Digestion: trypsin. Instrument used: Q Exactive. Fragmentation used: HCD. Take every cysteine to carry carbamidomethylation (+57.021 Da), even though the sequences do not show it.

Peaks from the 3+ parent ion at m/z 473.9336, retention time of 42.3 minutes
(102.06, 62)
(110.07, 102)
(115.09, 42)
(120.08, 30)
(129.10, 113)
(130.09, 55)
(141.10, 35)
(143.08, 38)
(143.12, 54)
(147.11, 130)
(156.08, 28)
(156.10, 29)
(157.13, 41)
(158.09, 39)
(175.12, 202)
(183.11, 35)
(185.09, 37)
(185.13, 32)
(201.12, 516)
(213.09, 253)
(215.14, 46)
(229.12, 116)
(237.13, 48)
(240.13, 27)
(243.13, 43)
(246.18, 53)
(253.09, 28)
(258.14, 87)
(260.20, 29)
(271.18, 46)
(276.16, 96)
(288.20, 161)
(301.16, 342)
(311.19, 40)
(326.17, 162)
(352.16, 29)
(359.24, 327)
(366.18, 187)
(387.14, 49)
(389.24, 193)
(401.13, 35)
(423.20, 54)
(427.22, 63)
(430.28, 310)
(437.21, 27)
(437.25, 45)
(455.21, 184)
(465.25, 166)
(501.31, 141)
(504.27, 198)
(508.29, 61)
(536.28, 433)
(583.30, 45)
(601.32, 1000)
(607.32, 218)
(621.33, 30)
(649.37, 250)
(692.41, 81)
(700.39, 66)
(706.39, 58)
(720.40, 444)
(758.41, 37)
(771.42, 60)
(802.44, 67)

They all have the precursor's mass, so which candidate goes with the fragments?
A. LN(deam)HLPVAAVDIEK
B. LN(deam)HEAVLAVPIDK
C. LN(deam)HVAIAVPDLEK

Candidate C: LN(deam)HVAIAVPDLEK. The counts of b and y ions that match are 7 for A, 3 for B and 14 for C.

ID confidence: 98%
What each peak is:
imm E	102.06
imm H	110.07
y1-H2O	129.10
y1-NH3	130.09
y1	147.11
internal-AI-CO	157.13
internal-PD-CO	185.09
internal-AI	185.13
a2	201.12
internal-PD	213.09
internal-LE-CO	215.14
b2	229.12
internal-HV	237.13
internal-LE	243.13
internal-N(deam)H	253.09
y2-H2O	258.14
y2	276.16
y5(2+)	301.16
internal-PDL	326.17
internal-N(deam)HV	352.16
b3	366.18
y3	389.24
internal-N(deam)HVA	423.20
a4	437.25
internal-PDLE	455.21
b4	465.25
y4	504.27
a5	508.29
b5	536.28
y5-H2O	583.30
y5	601.32
b6	649.37
a7	692.41
y6	700.39
b7	720.40
y7	771.42
b8-NH3	802.44